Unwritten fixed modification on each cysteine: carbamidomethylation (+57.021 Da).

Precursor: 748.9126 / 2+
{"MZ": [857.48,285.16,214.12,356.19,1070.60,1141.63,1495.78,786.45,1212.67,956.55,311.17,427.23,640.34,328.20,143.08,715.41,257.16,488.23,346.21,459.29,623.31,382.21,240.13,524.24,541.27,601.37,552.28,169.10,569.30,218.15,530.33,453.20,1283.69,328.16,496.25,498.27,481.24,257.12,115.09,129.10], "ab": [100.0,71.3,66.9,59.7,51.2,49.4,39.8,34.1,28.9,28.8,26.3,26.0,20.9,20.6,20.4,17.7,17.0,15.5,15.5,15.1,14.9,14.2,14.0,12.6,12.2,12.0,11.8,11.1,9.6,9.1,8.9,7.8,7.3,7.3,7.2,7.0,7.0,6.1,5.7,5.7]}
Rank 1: AAAAAANVAANAALQAK
ID confidence: secure
Mass error: -0.0 ppm
Share of listed intensity explained: 81%
Bonds covered: 14 of 16
Observed mass: 1495.811 Da
Stretches of unproven order: A16-K17
Explained peaks: y(9) = 857.48, b(4) = 285.16, b(3) = 214.12, b(5) = 356.19, y(11) = 1070.60, y(12) = 1141.63, y(8) = 786.45, y(13) = 1212.67, y(10) = 956.55, b(6) = 427.23, b(8) = 640.34, y(3)-H2O = 328.20, b(2) = 143.08, y(7) = 715.41, a(4) = 257.16, y(3) = 346.21, y(4) = 459.29, b(8)-NH3 = 623.31, b(7)-NH3 = 524.24, b(7) = 541.27, y(6) = 601.37, y(2) = 218.15, y(5) = 530.33, y(14) = 1283.69, int. AAAN = 328.16, int. AAN = 257.12, a(2) = 115.09, y(1)-H2O = 129.10

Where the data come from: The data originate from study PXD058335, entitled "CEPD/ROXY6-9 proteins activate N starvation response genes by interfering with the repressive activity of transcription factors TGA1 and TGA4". Sample origin: Arabidopsis thaliana. Recorded for this sample: strain: Col-0; material: root; treatment: biotin 150 µM, 1 h; extract: streptavidin pull-down of biotinylated proteins. Proteins were digested with trypsin. MS used: Q Exactive HF. Fragment m/z values are singly charged equivalents where a charge could be assigned, and as recorded otherwise.